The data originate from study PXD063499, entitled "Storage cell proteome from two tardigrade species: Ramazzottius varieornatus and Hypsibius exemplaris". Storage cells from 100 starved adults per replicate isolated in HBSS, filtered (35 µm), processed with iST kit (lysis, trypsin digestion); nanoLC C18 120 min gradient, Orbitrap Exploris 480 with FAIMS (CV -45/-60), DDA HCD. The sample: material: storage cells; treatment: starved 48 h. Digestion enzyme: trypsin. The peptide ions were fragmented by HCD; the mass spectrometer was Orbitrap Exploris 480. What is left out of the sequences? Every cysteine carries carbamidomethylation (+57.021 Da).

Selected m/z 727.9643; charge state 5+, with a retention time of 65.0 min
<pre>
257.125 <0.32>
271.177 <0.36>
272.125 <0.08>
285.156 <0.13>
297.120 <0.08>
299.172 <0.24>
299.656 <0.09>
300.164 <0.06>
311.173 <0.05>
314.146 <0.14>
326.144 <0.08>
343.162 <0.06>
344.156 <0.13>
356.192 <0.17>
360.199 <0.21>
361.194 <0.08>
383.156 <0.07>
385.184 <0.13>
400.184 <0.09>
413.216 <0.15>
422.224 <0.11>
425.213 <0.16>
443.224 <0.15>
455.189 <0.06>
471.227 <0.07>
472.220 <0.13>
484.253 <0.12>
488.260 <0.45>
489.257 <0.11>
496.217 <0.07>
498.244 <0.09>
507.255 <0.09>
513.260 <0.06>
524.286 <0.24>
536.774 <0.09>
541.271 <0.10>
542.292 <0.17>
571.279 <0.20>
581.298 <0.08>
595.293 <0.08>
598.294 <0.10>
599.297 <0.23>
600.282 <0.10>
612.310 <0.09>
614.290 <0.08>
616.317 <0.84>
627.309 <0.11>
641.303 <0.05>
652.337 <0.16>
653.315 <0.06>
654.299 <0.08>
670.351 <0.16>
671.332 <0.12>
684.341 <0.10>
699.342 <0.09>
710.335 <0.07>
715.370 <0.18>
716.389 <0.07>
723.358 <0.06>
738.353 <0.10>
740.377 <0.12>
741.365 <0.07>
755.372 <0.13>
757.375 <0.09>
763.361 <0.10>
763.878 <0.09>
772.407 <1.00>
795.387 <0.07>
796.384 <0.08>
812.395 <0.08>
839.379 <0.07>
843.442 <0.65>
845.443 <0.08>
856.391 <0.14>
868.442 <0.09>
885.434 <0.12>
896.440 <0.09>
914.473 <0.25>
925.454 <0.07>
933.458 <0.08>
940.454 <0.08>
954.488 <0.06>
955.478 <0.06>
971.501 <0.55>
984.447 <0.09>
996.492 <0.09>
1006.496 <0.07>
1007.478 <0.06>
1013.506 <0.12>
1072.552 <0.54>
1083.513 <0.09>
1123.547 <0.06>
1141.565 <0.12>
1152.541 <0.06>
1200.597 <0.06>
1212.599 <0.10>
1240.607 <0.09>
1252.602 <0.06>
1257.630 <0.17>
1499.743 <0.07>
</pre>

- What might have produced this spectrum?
  AGAVGSVGASQQQAGQQVQGVDLNQGQTGAAGVQQQGR, probability 99%

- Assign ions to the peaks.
  int(QQ) 257.13
a4 271.18
int(GVD) 272.13
int(VQG) 285.16
b4 299.17
int(GQQ) 314.15
int(SQQ-H2O) 326.14
int(DLN) 343.16
int(SQQ) 344.16
b5 356.19
y3 360.20
int(QQQ) 385.18
int(QGVD) 400.18
int(GQQV) 413.22
y8++ 422.22
b6-H2O 425.21
b6 443.22
y4-NH3 471.23
int(QQVQ) 484.25
y4 488.26
b7-H2O 524.29
y11++ 536.77
b7 542.29
b8-H2O 581.30
y5-NH3 599.30
y5 616.32
b9-H2O 652.34
b9 670.35
y14-H2O++ 684.34
y15-H2O++ 741.37
y7-NH3 755.37
b10 757.38
y7 772.41
y8 843.44
b11 885.43
y9 914.47
y19-H2O++ 933.46
y10-NH3 954.49
y10 971.50
y20++ 1006.50
b12 1013.51
y11 1072.55
b13-H2O 1123.55
b13 1141.57
y12 1200.60
b14 1212.60
y13-NH3 1240.61
b15-NH3 1252.60
y13 1257.63
y15 1499.74

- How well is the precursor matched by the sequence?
  Against the calculated m/z of 727.9632, the error is +1.5 ppm.

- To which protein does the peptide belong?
  Chitin-binding type-2 domain-containing protein (RvY_13323-1, A0A1D1VRI6, Ramazzottius varieornatus), residues 228 to 265.

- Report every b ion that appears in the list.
  b4, b5, b6, b7, b9, b10, b11, b12, b13 and b14.

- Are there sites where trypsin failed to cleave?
  No, none.